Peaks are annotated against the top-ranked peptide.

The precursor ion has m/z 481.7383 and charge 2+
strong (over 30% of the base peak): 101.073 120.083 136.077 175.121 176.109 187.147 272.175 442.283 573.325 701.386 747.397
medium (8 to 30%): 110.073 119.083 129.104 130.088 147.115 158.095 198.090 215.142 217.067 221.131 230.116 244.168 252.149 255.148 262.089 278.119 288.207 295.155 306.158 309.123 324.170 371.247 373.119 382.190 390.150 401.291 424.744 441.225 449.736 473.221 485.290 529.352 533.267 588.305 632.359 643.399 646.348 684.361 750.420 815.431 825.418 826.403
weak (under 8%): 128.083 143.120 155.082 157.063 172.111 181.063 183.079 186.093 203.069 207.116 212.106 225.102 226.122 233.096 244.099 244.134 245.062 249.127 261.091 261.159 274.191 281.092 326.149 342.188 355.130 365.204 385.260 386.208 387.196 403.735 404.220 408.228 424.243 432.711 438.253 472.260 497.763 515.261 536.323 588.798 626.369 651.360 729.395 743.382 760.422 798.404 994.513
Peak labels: y1 +R 175.121, y2 +P 272.175, y3 +L 385.260, y4 +G 442.283, y5 +M 573.325, y6 +Q 701.386, y7 +N 815.431, b2 +M[Oxidation]N 262.089, b3 +Q 390.150, y1-NH3 158.095, y2-NH3 255.148, y6-NH3 684.361, y7-NH3 798.404, b2-CH4SO 198.090, b2-NH3 245.062, b3-CH4SO 326.149, b3-NH3 373.119, precursor-CH4SO²⁺ 449.736, precursor-NH3²⁺ 473.221, imm(Q) 101.073
ID: M[Oxidation]NQMGLPR - very strong, 99%
PTMs: oxidation on M1; Elemental formula: C38H67N13O12S2; Mass error: +15.2 ppm; Matched intensity: 30%; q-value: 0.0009

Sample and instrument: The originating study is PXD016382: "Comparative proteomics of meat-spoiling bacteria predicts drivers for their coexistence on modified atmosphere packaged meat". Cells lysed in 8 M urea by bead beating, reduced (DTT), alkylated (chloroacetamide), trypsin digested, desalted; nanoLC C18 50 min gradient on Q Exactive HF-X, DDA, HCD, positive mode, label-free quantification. Sample conditions: material: bacterial cells; medium: meat simulation medium; time: exponential growth phase. The digesting enzyme was trypsin. Precursors were fragmented using HCD; instrument: Q Exactive HF-X.